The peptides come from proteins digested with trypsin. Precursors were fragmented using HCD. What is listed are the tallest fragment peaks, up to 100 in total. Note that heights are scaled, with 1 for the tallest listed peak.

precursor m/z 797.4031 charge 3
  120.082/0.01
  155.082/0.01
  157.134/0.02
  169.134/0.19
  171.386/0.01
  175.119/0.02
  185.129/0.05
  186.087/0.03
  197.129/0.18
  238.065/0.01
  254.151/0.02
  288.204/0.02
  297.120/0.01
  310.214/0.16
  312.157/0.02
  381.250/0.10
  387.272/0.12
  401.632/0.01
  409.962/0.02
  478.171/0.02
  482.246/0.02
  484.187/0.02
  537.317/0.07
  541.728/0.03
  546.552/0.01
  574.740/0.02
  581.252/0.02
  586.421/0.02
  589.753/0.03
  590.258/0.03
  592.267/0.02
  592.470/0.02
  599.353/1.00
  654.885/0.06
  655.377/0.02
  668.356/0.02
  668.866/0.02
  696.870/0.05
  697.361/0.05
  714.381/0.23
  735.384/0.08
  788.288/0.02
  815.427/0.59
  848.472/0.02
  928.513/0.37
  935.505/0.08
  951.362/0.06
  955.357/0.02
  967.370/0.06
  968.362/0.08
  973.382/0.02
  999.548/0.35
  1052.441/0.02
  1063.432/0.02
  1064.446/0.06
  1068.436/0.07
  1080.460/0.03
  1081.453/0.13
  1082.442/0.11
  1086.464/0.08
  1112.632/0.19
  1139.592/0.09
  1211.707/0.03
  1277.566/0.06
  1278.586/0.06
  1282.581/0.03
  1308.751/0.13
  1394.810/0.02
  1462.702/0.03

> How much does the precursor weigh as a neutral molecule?
Neutral mass = 3 × (m/z − 1.00728) = 2389.187 Da.

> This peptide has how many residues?
The peptide is 21 residues long.

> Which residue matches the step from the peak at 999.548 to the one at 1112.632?
Between the peaks lies a gap of 113.084, matching leucine or isoleucine (L/I), for which the residue mass is 113.084.

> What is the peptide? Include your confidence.
M(ox)WGTYEGQLPVLAITDPDVIR
ID confidence: good, 90%
Other candidates: none

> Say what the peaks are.
int(LA-CO) at 157.134 | int(PV-CO) at 169.134 | y1 at 175.119 | int(LA) at 185.129 | int(GQ) at 186.087 | int(PV) at 197.129 | y2 at 288.204 | int(LPV) at 310.214 | int(PDV) at 312.157 | int(PVLA) at 381.250 | y3 at 387.272 | y5 at 599.353 | y12++ at 654.885 | y6-NH3 at 697.361 | y6 at 714.381 | y7 at 815.427 | y8 at 928.513 | b8-H2O at 951.362 | y9 at 999.548 | b9-H2O at 1064.446 | y10 at 1112.632 | y11 at 1211.707 | b11 at 1278.586 | y12 at 1308.751 | b13 at 1462.702